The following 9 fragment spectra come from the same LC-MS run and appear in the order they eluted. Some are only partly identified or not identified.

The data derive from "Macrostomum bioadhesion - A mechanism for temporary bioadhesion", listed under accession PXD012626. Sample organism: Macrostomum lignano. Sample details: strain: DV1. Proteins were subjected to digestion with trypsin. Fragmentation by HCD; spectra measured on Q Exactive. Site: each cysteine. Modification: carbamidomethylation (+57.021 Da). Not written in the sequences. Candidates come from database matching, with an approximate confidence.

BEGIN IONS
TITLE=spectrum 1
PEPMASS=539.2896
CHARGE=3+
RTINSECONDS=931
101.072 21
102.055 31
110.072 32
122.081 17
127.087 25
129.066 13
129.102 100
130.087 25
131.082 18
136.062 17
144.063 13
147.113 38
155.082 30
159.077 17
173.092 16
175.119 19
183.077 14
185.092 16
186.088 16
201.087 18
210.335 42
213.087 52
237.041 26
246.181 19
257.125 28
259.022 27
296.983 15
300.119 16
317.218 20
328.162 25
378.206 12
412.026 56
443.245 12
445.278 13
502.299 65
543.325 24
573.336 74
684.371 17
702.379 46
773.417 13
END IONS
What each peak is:
- 147.11: y1 +K
- 246.18: y2 +V
- 317.22: y3 +A
- 445.28: y5 +GA
- 502.30: y6 +G
- 573.34: y7 +A
- 702.38: y8 +E
- 773.42: y9 +A
- 129.10: b2^2 +KK
- 543.33: b5 +QSA
- 378.21: b7^2 +PD
- 130.09: y1-17
- 684.37: y8-18
- 129.07: internal-AG
- 131.08: internal-SA-28
- 159.08: internal-SA
- 173.09: internal-AE-28
- 183.08: internal-AE-18
- 185.09: internal-PD-28
- 186.09: internal-AGG
- 201.09: internal-AE
- 213.09: internal-PD
- 257.13: internal-AGGA
- 300.12: internal-PDS
- 101.07: Imm-Q
- 102.06: Imm-E
Interpretation: KKQSAPDSAEAGGAAVK picked at isotope +1 [99%]

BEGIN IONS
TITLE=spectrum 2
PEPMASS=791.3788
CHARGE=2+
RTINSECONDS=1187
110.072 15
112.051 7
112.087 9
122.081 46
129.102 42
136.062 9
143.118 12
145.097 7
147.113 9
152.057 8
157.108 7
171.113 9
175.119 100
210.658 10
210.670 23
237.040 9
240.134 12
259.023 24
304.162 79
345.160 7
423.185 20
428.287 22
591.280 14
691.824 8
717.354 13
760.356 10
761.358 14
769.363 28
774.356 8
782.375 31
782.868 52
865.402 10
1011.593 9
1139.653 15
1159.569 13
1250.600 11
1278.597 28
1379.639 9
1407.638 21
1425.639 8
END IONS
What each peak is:
- 175.12: y1 +R
- 304.16: y2 +E
- 717.35: y6
- 1159.57: y10
- 171.11: b2 +AV
- 423.19: b4 +TE(+21.98)
- 865.40: b8
- 1278.60: b12
- 1407.64: b13 +E
- 157.11: y1-18
- 591.28: b6-17
- 143.12: a2
- 1250.60: a12
- 1379.64: a13
- 782.38: parent-18^2
- 782.87: parent-17^2
- 112.09: Imm-R-17
Interpretation: AVTEKGQELGNEER plus a sodium ion in place of a proton (+21.982 Da), site not determined [40%]

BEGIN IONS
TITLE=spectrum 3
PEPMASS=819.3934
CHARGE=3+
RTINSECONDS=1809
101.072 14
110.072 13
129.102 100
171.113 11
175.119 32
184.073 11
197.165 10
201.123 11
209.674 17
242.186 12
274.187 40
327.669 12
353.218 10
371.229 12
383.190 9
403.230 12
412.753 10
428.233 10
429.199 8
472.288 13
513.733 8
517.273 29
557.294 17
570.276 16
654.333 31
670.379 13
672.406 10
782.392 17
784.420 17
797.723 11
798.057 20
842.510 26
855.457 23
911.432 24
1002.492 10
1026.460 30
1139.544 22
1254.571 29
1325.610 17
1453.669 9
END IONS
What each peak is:
- 175.12: y1 +R
- 274.19: y2 +V
- 403.23: y3 +E
- 517.27: y4 +N
- 654.33: y5 +H
- 327.67: y5^2
- 782.39: y6 +Q
- 911.43: y7 +E
- 1026.46: y8 +D
- 513.73: y8^2
- 1139.54: y9 +L
- 570.28: y9^2
- 1254.57: y10 +D
- 1325.61: y11 +A
- 1453.67: y12 +Q
- 242.19: b2 +KL
- 371.23: b3 +E
- 557.29: b5 +AD
- 670.38: b6 +I
- 784.42: b7 +N
- 855.46: b8 +A
- 428.23: b8^2
- 1002.49: b9 +M(+15.99)
- 353.22: b3-18
- 797.72: parent-64^3
- 429.20: internal-LEAD
- 101.07: Imm-Q
- 110.07: Imm-H
- 798.06: parent-64^3+i
Interpretation: KLEADINAM(+15.99)QADLDEQHNEVR picked at isotope +1 [99%]

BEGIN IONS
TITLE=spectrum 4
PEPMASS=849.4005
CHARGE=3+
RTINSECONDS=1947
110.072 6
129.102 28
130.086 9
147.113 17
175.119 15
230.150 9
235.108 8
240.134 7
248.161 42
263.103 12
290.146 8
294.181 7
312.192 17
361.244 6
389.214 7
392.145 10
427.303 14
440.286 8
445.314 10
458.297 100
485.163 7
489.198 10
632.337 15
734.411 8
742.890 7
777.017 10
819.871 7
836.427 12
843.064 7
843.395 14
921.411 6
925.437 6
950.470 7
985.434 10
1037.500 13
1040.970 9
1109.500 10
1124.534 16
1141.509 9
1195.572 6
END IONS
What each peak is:
- 147.11: y1 +K
- 248.16: y2 +T
- 361.24: y3 +L
- 1040.97: y18^2
- 1109.50: y19^2 +H
- 819.87: b14^2
- 985.43: b17^2 +MAE
- 129.10: y1-18
- 130.09: y1-17
- 230.15: y2-18
- 843.06: parent-18^3
- 843.40: parent-17^3
- 110.07: Imm-H
Interpretation: KAQHDLEESEERADMAEQSLTK picked at isotope +1 [90%]

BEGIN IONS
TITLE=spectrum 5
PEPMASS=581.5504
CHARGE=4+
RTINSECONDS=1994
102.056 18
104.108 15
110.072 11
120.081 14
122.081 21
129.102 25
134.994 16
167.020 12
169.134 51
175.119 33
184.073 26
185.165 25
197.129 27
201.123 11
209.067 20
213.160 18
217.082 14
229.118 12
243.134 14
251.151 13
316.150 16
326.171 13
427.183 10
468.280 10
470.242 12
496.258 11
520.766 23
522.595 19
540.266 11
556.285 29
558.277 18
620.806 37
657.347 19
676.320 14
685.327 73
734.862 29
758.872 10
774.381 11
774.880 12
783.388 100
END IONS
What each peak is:
- 175.12: y1 +R
- 468.28: y3 +HR
- 470.24: y8^2
- 520.77: y9^2 +T
- 556.29: y10^2 +A
- 620.81: y11^2 +E
- 685.33: y12^2 +E
- 734.86: y13^2 +V
- 783.39: y14^2 +P
- 522.60: y14^3
- 213.16: b2 +VL
- 558.28: b5 +ESE
- 657.35: b6 +V
- 676.32: y12-18^2
- 774.38: y14-18^2
- 774.88: y14-17^2
- 540.27: b5-18
- 185.17: a2
- 169.13: internal-VP-28
- 197.13: internal-VP
- 201.12: internal-EV-28
- 217.08: internal-ES
- 229.12: internal-EV
- 243.13: internal-LE
- 316.15: internal-SEV
- 326.17: internal-PVE
- 102.06: Imm-E
- 110.07: Imm-H
Interpretation: VLESEVVPVEEATASSPEHRR picked at isotope +2 [99%]

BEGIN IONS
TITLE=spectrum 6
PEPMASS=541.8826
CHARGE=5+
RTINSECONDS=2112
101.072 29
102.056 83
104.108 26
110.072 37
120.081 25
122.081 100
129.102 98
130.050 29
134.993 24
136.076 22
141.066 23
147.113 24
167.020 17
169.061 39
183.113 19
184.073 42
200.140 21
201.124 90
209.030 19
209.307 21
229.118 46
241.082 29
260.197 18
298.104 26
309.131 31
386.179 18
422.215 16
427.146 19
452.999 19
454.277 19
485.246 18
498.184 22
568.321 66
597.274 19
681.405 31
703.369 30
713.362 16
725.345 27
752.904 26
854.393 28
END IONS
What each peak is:
- 147.11: y1 +K
- 260.20: y2 +L
- 454.28: y4 +GH
- 568.32: y5 +N
- 681.41: y6 +L
- 703.37: y12^2
- 752.90: y13^2 +V
- 129.10: y1-18
- 169.06: b2-18
- 298.10: b3-18
- 427.15: b4-18
- 498.18: b5-18
- 725.35: b7-18
- 854.39: b8-18
- 102.06: a1
- 309.13: internal-NGH
- 386.18: internal-NRD
- 422.22: internal-LNGH
- 485.25: internal-VNRD
- 101.07: Imm-Q
- 110.07: Imm-H
Interpretation: EGEEAKVEVDLVNRDPNQLNGHLK picked at isotope +2 [90%]

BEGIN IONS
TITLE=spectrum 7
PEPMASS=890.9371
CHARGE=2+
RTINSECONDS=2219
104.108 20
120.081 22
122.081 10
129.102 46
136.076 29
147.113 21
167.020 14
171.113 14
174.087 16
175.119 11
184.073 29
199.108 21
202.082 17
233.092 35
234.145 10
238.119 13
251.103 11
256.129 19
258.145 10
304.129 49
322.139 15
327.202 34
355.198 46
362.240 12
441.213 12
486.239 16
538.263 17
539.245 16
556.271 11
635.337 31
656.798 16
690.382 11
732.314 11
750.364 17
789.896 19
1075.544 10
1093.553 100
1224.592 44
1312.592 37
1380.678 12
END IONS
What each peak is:
- 147.11: y1 +K
- 234.15: y2 +S
- 362.24: y3 +K
- 635.34: y6 +TGD
- 750.36: y7 +D
- 1093.55: y10 +PFV
- 1224.59: y11 +M
- 1380.68: y13 +GV
- 789.90: y15^2 +PT
- 202.08: b2 +NS
- 556.27: b6
- 129.10: y1-18
- 1075.54: y10-18
- 184.07: b2-18
- 538.26: b6-18
- 539.25: b6-17
- 174.09: a2
- 171.11: internal-PT-28
- 199.11: internal-PT
- 238.12: internal-PTG-18
- 256.13: internal-PTG
- 258.15: internal-TGV
- 355.20: internal-PTGV
- 486.24: internal-PTGVM
- 120.08: Imm-F
Interpretation: NSPTGVMPFVDTGDKSK picked at isotope +1 [99%]

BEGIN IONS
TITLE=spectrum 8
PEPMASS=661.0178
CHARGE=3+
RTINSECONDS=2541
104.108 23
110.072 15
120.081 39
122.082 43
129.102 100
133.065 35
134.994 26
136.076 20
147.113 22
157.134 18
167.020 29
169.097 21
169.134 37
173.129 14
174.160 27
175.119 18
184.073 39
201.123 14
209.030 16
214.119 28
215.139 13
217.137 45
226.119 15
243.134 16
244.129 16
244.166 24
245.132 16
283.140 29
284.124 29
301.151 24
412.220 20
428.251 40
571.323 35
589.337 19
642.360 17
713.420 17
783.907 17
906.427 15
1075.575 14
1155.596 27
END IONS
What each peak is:
- 147.11: y1 +K
- 1155.60: y10
- 783.91: y14^2
- 214.12: b2 +VN
- 301.15: b3 +S
- 129.10: y1-18
- 201.12: y2-17
- 283.14: b3-18
- 284.12: b3-17
- 412.22: internal-NSLP
- 110.07: Imm-H
- 120.08: Imm-F
Interpretation: VNSLPADKPAIDWAHFAK picked at isotope +1 [90%]

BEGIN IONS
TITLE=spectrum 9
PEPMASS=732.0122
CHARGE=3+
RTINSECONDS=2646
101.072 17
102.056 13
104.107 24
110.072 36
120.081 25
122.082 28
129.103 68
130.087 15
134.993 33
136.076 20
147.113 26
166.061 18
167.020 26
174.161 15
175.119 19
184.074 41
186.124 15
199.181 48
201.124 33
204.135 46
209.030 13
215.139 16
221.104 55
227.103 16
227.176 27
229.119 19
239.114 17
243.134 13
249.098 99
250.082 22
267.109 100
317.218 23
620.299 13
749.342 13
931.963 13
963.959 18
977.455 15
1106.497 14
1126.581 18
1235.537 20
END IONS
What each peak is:
- 147.11: y1 +K
- 204.14: y2 +G
- 317.22: y3 +L
- 1126.58: y10
- 963.96: y17^2
- 267.11: b2 +EH
- 129.10: y1-18
- 130.09: y1-17
- 186.12: y2-18
- 931.96: y17-64^2
- 249.10: b2-18
- 102.06: a1
- 239.11: a2
- 110.07: Imm-H
Interpretation: EHPEEM(+15.99)NAITDHLDEVLGK picked at isotope +1 [75%]; or EHP(+15.99)EEMNAITDHLDEVLGK picked at isotope +1 [10%]
The fragments leave the site open.